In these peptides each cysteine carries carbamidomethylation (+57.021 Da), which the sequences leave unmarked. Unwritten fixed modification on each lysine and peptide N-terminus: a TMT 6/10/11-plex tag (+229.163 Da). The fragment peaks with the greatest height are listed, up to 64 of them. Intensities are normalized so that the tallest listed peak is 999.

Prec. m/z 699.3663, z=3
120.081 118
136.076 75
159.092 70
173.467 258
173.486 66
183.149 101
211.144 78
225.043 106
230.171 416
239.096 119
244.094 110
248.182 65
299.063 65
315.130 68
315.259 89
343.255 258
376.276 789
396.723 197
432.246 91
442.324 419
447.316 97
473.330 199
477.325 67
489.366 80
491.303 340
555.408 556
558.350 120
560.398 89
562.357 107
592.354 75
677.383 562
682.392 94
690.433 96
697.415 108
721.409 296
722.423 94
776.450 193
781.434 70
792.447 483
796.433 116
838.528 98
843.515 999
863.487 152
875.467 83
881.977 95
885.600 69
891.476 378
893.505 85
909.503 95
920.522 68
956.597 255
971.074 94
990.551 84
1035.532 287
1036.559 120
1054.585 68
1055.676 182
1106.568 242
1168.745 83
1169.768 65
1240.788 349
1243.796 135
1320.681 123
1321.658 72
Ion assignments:
376.28	y(1)
491.30	y(2)
677.38	y(3)
776.45	y(4)
891.48	y(5)
990.55	y(6)
343.26	b(1)
558.35	b(4)
721.41	b(5)
792.45	b(6)
863.49	b(7)
1035.53	b(9)
1106.57	b(10)
315.26	a(1)
244.09	internal-AGD
315.13	internal-AAGD
136.08	Y immonium
159.09	W immonium
230.17	whole tag
Candidate peptides:
* LGASYAAGDAVDVWDK | 90%
Chemical formula: C89[13C]8H148N20[15N]2O29
Error: -10.5 ppm
Share of listed intensity explained: 43%
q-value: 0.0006
Precursor neutral mass: 2095.077 Da
Residues the ladder does not order: G2-S4, G8-D9

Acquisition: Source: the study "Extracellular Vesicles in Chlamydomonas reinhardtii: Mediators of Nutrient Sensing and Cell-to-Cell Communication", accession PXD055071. Sample from Chlamydomonas reinhardtii. Recorded for this sample: material: extracellular vesicles from culture medium. The digest was prepared with trypsin. Acquired on Orbitrap Fusion with HCD.